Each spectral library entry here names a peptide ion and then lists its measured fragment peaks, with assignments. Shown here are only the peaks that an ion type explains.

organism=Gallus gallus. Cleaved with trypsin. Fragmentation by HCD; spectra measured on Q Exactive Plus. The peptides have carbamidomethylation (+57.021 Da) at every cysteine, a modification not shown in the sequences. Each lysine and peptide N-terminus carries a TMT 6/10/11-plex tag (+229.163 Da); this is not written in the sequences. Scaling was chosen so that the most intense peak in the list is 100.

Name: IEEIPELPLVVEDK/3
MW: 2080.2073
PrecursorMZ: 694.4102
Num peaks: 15
183.148 46 int(IP-28)
211.143 75 int(IP)
227.102 38 int(PE)
230.169 50 tag ion
310.211 34 int(PLV)
343.255 25 b1
376.274 65 y1
491.300 27 y2
601.335 69 b3
620.341 82 y3
714.424 99 b4
719.408 53 y4
818.474 43 y5
940.510 100 b6
1053.602 77 b7
Confidence: near certain, 99%

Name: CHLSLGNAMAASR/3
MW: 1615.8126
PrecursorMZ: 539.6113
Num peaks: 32
104.053 10 imm(M)
110.071 44 imm(H)
112.087 9 imm(R-17)
158.092 19 y1-17
173.128 15 int(LS-28)
175.119 42 y1
201.123 13 int(LS)
230.170 76 tag ion
245.125 12 y2-17
264.133 38 b2(2+)
320.674 21 b3(2+)
333.187 14 y3
355.186 60 b4-18(2+)
362.206 8 a1
364.190 74 b4(2+)
390.200 32 b1
404.225 28 y4
449.243 18 b6(2+)
499.264 18 a2
506.266 18 b7(2+)
527.258 100 b2
535.263 29 y5
541.783 11 b8(2+)
606.302 29 y6
640.345 16 b3
709.365 11 b4-18
720.345 17 y7
727.373 14 b4
760.337 8 y8-17
777.365 51 y8
890.448 17 y9
977.480 25 y10
Confidence: near certain, 99%

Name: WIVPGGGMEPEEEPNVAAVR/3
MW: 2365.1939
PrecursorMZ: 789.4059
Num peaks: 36
102.055 11 imm(E)
104.053 20 imm(M)
159.091 5 imm(W)
175.119 16 y1
199.107 21 int(EP-28)
212.102 20 int(PN)
227.102 24 int(EP)
230.169 36 tag ion
241.082 5 int(EE-18)
259.090 5 int(EE)
261.090 4 int(ME)
269.124 16 int(PGGG)
311.170 7 int(PNV)
345.222 4 y3
356.144 15 int(EPE)
363.715 5 y7(2+)
388.254 4 a1
400.163 5 int(PGGGM)
416.253 34 b1
501.333 4 a2
515.330 4 y5
529.332 51 b2
600.404 5 a3
605.803 11 y11(2+)
628.400 100 b3
726.423 74 y7
782.473 5 b5
839.489 6 b6
855.468 19 y8
896.516 36 b7
966.493 5 y9-18
984.507 25 y9
1027.549 8 b8
1113.543 11 y10
1156.594 22 b9
1210.603 55 y11
Confidence: near certain, 99%

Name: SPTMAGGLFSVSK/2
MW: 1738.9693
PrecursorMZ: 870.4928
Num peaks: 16
120.080 15 imm(F)
230.169 100 tag ion
289.206 8 a1
317.202 28 b1
376.274 34 y1
463.306 21 y2
646.341 8 b4
649.407 11 y4
796.476 14 y5
831.417 7 b7
861.470 10 prec-18(2+)
944.500 8 b8
1023.588 9 y8
1091.556 7 b9
1094.635 8 y9
1423.773 9 y12
Confidence: near certain, 99%

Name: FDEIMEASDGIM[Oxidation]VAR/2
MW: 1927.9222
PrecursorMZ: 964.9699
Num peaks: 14
175.118 13 y1
230.169 23 tag ion
349.242 7 a1
377.237 7 b1
492.262 18 b2
598.366 28 y6-64
621.304 9 b3
662.367 6 y6
734.384 8 b4
932.964 100 prec-64(2+)
994.468 10 b6
1065.504 7 b7
1267.556 10 b9
1324.579 7 b10
Confidence: near certain, 98%

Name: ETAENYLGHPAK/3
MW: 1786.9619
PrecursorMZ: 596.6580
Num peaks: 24
102.055 3 imm(E)
110.071 100 imm(H)
136.075 23 imm(Y)
167.092 9 int(GH-28)
195.087 7 int(GH)
230.169 27 tag ion
235.119 3 int(HP)
272.685 6 y3(2+)
308.172 3 int(LGH)
341.215 4 y4(2+)
359.211 4 b1
376.274 27 y1
447.308 15 y2
460.256 4 b2
531.295 7 b3
544.363 84 y3
622.805 3 b9(2+)
660.335 12 b4
738.439 8 y5
774.379 37 b5
909.446 10 a6
937.440 23 b6
1050.517 11 b7
1107.551 22 b8
Confidence: very likely, 90%